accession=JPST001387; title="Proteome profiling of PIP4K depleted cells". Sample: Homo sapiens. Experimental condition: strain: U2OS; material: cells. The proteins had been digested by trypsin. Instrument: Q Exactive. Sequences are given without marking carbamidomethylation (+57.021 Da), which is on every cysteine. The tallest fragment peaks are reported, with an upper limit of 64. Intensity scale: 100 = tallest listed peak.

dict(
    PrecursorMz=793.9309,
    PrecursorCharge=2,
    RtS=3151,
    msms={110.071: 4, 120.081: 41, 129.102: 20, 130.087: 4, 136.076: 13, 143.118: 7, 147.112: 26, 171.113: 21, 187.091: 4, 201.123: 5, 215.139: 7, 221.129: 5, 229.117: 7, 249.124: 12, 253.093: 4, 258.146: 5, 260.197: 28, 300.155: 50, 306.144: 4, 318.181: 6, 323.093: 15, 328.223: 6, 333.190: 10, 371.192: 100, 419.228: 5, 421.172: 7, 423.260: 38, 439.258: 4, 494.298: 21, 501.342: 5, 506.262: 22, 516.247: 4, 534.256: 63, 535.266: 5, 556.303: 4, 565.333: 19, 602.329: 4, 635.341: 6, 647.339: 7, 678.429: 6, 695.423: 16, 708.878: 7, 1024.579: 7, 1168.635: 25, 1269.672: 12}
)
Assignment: VAFTGSTEVGHLIQK
P(correct): 99%
Mods: none | Molecular formula: C71H115N19O22 | Monoisotopic mass: 1585.8464 Da | Mass error: +0.5 ppm | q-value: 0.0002
Ions assigned:
110.071,Imm-H
120.081,Imm-F
129.102,y1-H2O
130.087,y1-NH3
143.118,a2
147.112,y1
171.113,b2
258.146,y2-NH3
306.144,int(FTG)
318.181,b3
419.228,b4
501.342,y4
556.303,y10++
635.341,y12++
695.423,y6
708.878,y13++
1024.579,y9
1168.635,y11
1269.672,y12